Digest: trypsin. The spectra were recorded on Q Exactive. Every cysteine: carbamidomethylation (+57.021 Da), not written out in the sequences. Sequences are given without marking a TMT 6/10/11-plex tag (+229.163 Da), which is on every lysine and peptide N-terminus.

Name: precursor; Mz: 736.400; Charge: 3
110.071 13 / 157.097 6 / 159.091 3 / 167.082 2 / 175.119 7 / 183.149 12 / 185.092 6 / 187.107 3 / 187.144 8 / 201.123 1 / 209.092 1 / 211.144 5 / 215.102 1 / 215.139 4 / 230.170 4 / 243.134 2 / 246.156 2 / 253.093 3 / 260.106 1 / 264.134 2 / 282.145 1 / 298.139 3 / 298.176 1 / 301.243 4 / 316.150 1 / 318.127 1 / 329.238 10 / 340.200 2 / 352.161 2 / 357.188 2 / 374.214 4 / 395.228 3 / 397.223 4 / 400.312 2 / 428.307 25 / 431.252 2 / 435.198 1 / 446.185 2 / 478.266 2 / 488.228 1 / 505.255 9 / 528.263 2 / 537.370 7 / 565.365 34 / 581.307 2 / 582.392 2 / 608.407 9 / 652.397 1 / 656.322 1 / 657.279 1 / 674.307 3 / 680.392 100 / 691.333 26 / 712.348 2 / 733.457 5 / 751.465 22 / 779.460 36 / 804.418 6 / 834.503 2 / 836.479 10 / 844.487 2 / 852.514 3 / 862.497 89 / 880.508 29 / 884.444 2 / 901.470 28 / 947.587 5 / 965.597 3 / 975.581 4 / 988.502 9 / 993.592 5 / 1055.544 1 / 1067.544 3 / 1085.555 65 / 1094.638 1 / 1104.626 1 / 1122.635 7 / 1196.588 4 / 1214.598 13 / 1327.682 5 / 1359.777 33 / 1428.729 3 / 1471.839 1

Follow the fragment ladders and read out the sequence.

For the precursor at m/z 736.400 in charge state 3+, the neutral mass is 2206.178 Da.

y ions in order from the C-terminus, measured from water plus a proton (19.018):
y1 175.119: +156.101 = R
y2 246.156: +71.037 = A
y3 374.214: +128.058 = Q
y4 505.255: +131.041 = M
y5 691.333: +186.078 = W
y6 804.418: +113.085 = L/I
y7 901.470: +97.052 = P
y8 988.502: +87.032 = S
y9 1085.555: +97.053 = P
y10 1214.598: +129.043 = E
y11 1327.682: +113.084 = L/I
y12 1428.729: +101.047 = T
Last y ion to MH+: 778.46 = a stretch of undetermined residues

b ions in order from the N-terminus, measured from a proton (1.007):
b1 329.238: +328.231 = V with the terminal +229.16
b2 428.307: +99.069 = V
b3 565.365: +137.058 = H
b4 680.392: +115.027 = D
b5 779.460: +99.068 = V
b6 880.508: +101.048 = T
b7 993.592: +113.084 = L/I
b8 1122.635: +129.043 = E

The peptide assignment is VVHDVTIEPSPIWMQAR, for which the calculated mass is 2206.177 Da. The ladders do not distinguish L from I.

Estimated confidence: secure
Explained peaks: 110.071 imm H, 157.097 int PS-CO, 159.091 imm W, 167.082 int PS-H2O, 175.119 y1, 183.149 int PI-CO, 185.092 int PS, 187.107 int DV-CO, 187.144 int TI-CO, 201.123 int VT, 211.144 int PI, 215.102 int DV, 215.139 int TI, 230.170 tag ion, 243.134 int IE, 246.156 y2, 253.093 int HD, 260.106 int MQ, 264.134 int PSP-H2O, 282.145 int PSP, 298.139 int DVT-H2O, 298.176 int SPI, 301.243 a1, 316.150 int DVT, 318.127 int WM, 329.238 b1, 352.161 int VHD, 357.188 y3-NH3, 374.214 y3, 395.228 int PSPI, 397.223 int PIW, 400.312 a2, 428.307 b2, 446.185 int WMQ, 488.228 y4-NH3, 505.255 y4, 528.263 int PIWM, 537.370 a3, 565.365 b3, 581.307 int PSPIW, 652.397 a4, 656.322 int PIWMQ, 674.307 y5-NH3, 680.392 b4, 691.333 y5, 712.348 int PSPIWM, 751.465 a5, 779.460 b5, 804.418 y6, 852.514 a6, 862.497 b6-H2O, 880.508 b6, 884.444 y7-NH3, 901.470 y7, 965.597 a7, 975.581 b7-H2O, 988.502 y8, 993.592 b7, 1067.544 y9-H2O, 1085.555 y9, 1094.638 a8, 1104.626 b8-H2O, 1122.635 b8, 1196.588 y10-H2O, 1214.598 y10, 1327.682 y11, 1428.729 y12